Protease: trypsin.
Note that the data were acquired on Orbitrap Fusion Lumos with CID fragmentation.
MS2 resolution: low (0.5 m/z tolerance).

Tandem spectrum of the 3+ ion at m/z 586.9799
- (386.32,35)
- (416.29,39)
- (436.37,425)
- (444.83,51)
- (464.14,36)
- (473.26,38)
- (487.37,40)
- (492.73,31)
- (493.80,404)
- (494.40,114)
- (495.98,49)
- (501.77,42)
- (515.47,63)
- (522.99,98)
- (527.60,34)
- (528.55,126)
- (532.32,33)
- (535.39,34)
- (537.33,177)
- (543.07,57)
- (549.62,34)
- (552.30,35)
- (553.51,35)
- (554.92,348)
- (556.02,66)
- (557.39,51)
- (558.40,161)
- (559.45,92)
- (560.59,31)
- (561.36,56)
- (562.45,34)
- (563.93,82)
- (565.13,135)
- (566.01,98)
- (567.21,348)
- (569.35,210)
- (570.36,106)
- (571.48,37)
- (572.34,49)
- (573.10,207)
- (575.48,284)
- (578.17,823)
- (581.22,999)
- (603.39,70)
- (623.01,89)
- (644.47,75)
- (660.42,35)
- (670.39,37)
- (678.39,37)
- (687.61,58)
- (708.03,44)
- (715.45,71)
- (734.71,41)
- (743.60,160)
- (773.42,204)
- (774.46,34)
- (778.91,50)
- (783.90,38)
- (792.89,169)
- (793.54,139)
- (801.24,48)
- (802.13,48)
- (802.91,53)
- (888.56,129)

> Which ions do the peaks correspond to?
m/z 416.29: y4
m/z 715.45: y7 +EVA
m/z 436.37: y8 2+ +R
m/z 493.80: y9 2+ +D
m/z 558.40: y10 2+ +E
m/z 623.01: y11 2+ +E
m/z 386.32: b1 +[TMT6plex]-R
m/z 644.47: b3 +EE
m/z 773.42: b4 +E
m/z 888.56: b5 +D
m/z 522.99: b6 2+ +R
m/z 743.60: b11 2+
m/z 792.89: b12 2+ +V
m/z 569.35: y6-NH3
m/z 581.22: precursor-H2O 3+
m/z 570.36: y6-NH3 13C
m/z 774.46: b4 13C

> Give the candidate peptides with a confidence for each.
[TMT6plex]-REEEDREVAAAVR (0.99)

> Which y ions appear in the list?
y4, y7, y8, y9, y10 and y11.

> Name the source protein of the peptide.
E3 ubiquitin-protein ligase ZNF598 (ZNF598, Q86UK7), residues 338 to 350.

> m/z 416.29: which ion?
m/z 416.29 is y4: the last 4 residues (AAVR), charge 1+.

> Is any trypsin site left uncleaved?
n = 2; after R1 and R6.